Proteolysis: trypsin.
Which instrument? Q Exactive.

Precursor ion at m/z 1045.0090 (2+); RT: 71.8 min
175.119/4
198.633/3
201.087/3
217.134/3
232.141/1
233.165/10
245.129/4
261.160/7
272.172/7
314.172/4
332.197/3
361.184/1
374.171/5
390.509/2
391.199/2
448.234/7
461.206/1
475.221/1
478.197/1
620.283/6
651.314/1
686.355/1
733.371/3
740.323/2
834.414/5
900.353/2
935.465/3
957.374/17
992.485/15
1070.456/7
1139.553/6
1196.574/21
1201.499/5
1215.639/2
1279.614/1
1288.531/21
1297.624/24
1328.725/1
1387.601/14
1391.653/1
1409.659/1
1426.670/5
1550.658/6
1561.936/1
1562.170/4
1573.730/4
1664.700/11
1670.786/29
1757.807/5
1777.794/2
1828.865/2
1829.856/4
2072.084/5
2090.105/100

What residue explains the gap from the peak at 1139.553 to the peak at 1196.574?
The interval measures 57.021 and matches glycine (G), residue mass 57.021.

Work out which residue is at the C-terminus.
Arginine (R)

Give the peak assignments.
- 175.119: y1
- 448.234: y3
- 620.283: y5
- 733.371: y6
- 834.414: y7
- 935.465: y8
- 992.485: y9
- 1139.553: y10
- 1196.574: y11
- 1297.624: y12
- 1426.670: y13
- 1573.730: y14
- 1670.786: y15
- 1757.807: y16
- 1828.865: y17
- 261.160: b2
- 332.197: b3
- 1279.614: y12-H2O
- 233.165: a2
- 374.171: internal PFE
- 461.206: internal SPFE
- 475.221: internal PFET
- 1829.856: y17+i

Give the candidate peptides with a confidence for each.
FIASPFETGFGTTIGN[+0.9840]C[+57.0215]LR, 98%

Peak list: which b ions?
b2 and b3.

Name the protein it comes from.
DNA-directed RNA polymerase subunit alpha (rpoA, A0A0B7GX48, Treponema phagedenis), residues 30 to 48.